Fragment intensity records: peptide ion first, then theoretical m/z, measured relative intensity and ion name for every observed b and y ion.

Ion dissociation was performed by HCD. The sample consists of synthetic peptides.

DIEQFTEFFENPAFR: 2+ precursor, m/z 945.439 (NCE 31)
175.119,236 y1
229.118,505 b2
322.187,145 y2
358.161,310 b3
393.224,43 y3
486.219,330 b4
490.277,676 y4
604.320,513 y5
633.288,192 b5
733.363,468 y6
863.378,103 b7
880.431,799 y7
1010.447,86 b8
1027.500,863 y8
1156.542,494 y9
1257.590,999 y10
1404.658,645 y11
1532.717,81 y12

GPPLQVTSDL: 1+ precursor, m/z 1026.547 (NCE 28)
155.081,130 b2
247.129,14 y2
252.134,143 b3
334.161,15 y3
365.218,170 b4
435.209,39 y4
493.277,614 b5
534.277,16 y5
592.345,999 b6
662.336,139 y6
693.393,347 b7
780.425,172 b8
872.472,127 y8
895.452,245 b9
969.525,93 y9

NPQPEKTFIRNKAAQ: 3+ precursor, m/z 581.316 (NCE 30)
147.076,221 y1
212.103,52 b2
218.114,60 y2
289.151,13 y3
340.162,183 b3
417.246,5 y4
474.275,12 y8++
524.799,47 y9++
531.289,5 y5
588.846,67 y10++
653.367,35 y11++
663.352,7 b11++
687.390,17 y6
701.894,999 y12++
727.399,12 b12++
762.918,21 b13++
765.923,36 y13++
798.436,61 b14++
800.474,15 y7
814.449,19 y14++
947.542,14 y8
1048.590,22 y9
1176.685,5 y10

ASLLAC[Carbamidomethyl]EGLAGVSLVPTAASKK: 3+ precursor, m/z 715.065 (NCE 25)
147.113,32 y1
159.076,45 b2
272.160,207 b3
351.711,84 y7++
362.240,9 y3
385.245,171 b4
401.245,21 y8++
456.282,102 b5
501.303,43 y10++
550.837,8 y11++
579.348,50 y12++
614.867,39 y13++
616.312,38 b6
699.919,138 y15++
702.414,374 y7
745.355,23 b7
764.441,151 y16++
801.483,72 y8
844.456,596 y17++
879.975,999 y18++
915.460,43 b9
936.517,387 y19++
986.498,36 b10
993.059,66 y20++
1001.599,95 y10
1036.575,14 y21++
1043.519,22 b11
1157.689,36 y12
1228.726,21 y13

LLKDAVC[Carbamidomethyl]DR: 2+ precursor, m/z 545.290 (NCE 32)
175.119,176 y1
227.175,97 b2
275.126,4 y4++
290.146,19 y2
355.270,7 b3
432.206,873 y7++
450.177,125 y3
470.297,63 b4
488.748,256 y8++
541.334,26 b5
549.245,149 y4
620.282,427 y5
640.403,10 b6
735.309,999 y6
863.404,587 y7
915.460,13 b8
976.488,59 y8

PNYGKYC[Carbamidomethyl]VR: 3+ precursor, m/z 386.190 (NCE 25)
175.119,240 y1
212.103,195 b2
274.187,95 y2
299.144,61 y4++
363.192,85 y5++
375.166,42 b3
391.703,258 y6++
434.218,307 y3
473.234,618 y7++
530.256,999 y8++
597.281,535 y4
782.398,260 y6

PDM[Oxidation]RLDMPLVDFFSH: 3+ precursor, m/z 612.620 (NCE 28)
156.077,723 y1
213.087,78 b2
243.109,367 y2
315.157,46 b5++
372.671,895 b6++
376.174,97 y6++
390.177,171 y3
438.191,592 b7++
481.243,846 y8++
486.717,999 b8++
537.246,343 y4
543.260,869 b9++
546.763,66 y9++
592.794,195 b10++
650.307,320 b11++
652.273,828 y5
723.841,62 b12++
744.334,276 b6
751.341,968 y6
797.376,53 b13++
812.387,167 y13++
864.425,268 y7
869.900,176 y14++
875.375,819 b7
961.478,396 y8
1085.512,175 b9
1092.518,74 y9

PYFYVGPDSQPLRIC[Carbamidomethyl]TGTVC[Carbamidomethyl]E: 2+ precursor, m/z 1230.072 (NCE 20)
261.123,192 b2
308.091,281 y2
407.159,110 y3
408.192,377 b3
508.207,29 y4
565.229,137 y5
571.255,619 b4
666.276,183 y6
670.324,999 b5
727.345,333 b6
826.307,220 y7
866.903,31 y15++
895.414,90 y16++
897.438,23 b15++
939.425,310 b8
944.948,56 y17++
947.961,32 b16++
976.472,39 b17++
1026.457,172 b9
1026.480,172 y18++
1026.996,384 b18++
1076.530,518 b19++
1095.492,147 y9
1100.014,165 y19++
1154.515,324 b10
1156.546,338 b20++
1181.546,22 y20++
1208.576,61 y10
1305.629,406 y11
1364.652,78 b12
1433.688,45 y12
1520.720,286 y13
1520.753,286 b13
1633.837,104 b14
1732.799,231 y15
1789.821,577 y16
1793.868,50 b15
1888.889,114 y17
1894.916,46 b16

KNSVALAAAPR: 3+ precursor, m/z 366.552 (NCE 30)
136.589,27 y2++
172.108,17 y3++
175.119,204 y1
207.627,6 y4++
215.126,3 b4++
243.145,100 b2
250.645,4 b5++
272.172,351 y2
307.187,22 b6++
330.177,38 b3
343.209,393 y3
414.246,999 y4
429.246,92 b4
485.277,889 y10++
485.283,889 y5
500.283,416 b5
598.367,99 y6
613.367,206 b6
669.404,19 y7
684.404,52 b7
755.441,5 b8

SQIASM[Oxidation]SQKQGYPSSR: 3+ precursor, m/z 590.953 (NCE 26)
175.119,3 y1
216.098,563 b2
223.622,21 y4++
329.182,111 b3
349.183,5 y3
397.693,3 y7++
400.219,26 b4
446.236,170 y4
461.741,19 y8++
525.770,4 y9++
553.269,6 b10++
569.286,29 y10++
581.780,25 b11++
609.299,18 y5
634.286,5 b6
642.804,42 y11++
663.311,18 b12++
666.321,60 y6
686.320,234 y12++
721.319,23 b7
721.838,765 y13++
778.380,999 y14++
794.379,39 y7
849.377,5 b8
922.474,10 y8
1137.565,4 y10
1162.552,4 b11
1325.615,3 b12

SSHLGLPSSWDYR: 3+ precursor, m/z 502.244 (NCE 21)
175.119,7 y1
298.164,38 b6++
312.130,60 b3
320.148,159 y4++
338.182,422 y2
346.690,347 b7++
363.664,203 y5++
390.206,200 b8++
425.214,107 b4
433.722,104 b9++
453.209,410 y3
455.706,789 y7++
482.236,151 b5
526.762,36 b10++
584.275,38 b11++
595.320,999 b6
639.289,490 y4
665.807,8 b12++
665.831,8 y11++
692.373,12 b7
726.321,442 y5
779.405,133 b8
813.353,329 y6
866.437,118 b9
910.405,76 y7